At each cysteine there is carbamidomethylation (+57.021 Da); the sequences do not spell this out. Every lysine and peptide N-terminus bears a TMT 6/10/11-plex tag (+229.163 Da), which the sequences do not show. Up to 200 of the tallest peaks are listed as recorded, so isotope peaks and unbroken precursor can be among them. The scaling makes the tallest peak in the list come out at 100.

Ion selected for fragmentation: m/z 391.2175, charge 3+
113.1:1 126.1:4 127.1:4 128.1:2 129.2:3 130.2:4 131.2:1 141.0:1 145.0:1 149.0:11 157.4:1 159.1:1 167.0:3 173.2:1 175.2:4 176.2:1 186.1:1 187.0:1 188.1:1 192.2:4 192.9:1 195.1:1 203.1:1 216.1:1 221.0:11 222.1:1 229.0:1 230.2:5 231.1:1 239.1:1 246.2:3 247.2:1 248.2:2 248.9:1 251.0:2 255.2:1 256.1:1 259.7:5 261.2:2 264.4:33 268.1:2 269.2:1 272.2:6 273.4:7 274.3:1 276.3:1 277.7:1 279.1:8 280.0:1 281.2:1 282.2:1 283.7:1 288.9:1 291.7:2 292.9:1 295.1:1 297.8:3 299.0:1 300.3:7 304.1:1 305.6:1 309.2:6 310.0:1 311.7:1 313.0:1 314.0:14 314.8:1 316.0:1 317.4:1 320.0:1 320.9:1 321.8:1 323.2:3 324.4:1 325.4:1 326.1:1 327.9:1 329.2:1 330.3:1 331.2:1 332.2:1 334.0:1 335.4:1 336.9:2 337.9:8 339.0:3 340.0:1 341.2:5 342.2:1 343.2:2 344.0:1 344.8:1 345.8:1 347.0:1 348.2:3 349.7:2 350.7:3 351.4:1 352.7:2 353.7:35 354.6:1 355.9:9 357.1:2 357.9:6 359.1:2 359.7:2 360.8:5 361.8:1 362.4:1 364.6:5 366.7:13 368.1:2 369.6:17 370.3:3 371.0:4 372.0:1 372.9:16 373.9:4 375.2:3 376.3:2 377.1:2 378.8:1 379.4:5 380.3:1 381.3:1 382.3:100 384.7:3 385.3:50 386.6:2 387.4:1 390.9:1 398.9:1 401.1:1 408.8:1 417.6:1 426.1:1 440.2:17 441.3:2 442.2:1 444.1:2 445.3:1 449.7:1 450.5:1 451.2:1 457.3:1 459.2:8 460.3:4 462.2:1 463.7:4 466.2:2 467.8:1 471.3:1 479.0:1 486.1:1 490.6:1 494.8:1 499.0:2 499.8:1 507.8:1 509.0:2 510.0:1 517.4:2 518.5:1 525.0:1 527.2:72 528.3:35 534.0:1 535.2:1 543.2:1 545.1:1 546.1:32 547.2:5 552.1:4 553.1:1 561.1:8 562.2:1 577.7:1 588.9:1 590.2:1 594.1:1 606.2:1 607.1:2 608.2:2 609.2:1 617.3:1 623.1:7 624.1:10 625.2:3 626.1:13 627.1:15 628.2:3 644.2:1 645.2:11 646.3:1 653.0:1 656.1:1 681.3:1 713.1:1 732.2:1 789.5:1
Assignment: TQSVSGHAR (confident)
Molecular formula: C45[13C]4H83N16[15N]O16 | Theoretical neutral mass: 1170.6308 Da | Precursor error: -0.1 ppm | Bonds covered: 5 of 8 | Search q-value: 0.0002 | Protein: Armadillo repeat containing, X-linked 4 (Armcx4, E9PWM3) | Species: Mus musculus | Neutral mass: 1170.631 Da | Residues whose order the peaks leave open: T1-Q2, G6-H7, A8-R9
Annotation: 440.2 y_4; 221.0 y_4^2+; 527.2 y_5; 264.4 y_5^2+; 626.1 y_6; 459.2 b_2; 546.1 b_3; 645.2 b_4; 366.7 b_5^2+; 463.7 b_7^2+; 314.0 y_6^2+ or b_4-H2O^2+; 385.3 precursor-H2O^3+; 441.3 y_4 M+1; 547.2 b_3 M+1; 646.3 b_4 M+1

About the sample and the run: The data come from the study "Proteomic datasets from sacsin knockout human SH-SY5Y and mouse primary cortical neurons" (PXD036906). Taxon: Mus musculus. Cleaved with trypsin. Note that fragmentation was by CID. Fragments were measured at unit resolution, so match them within 0.5 m/z.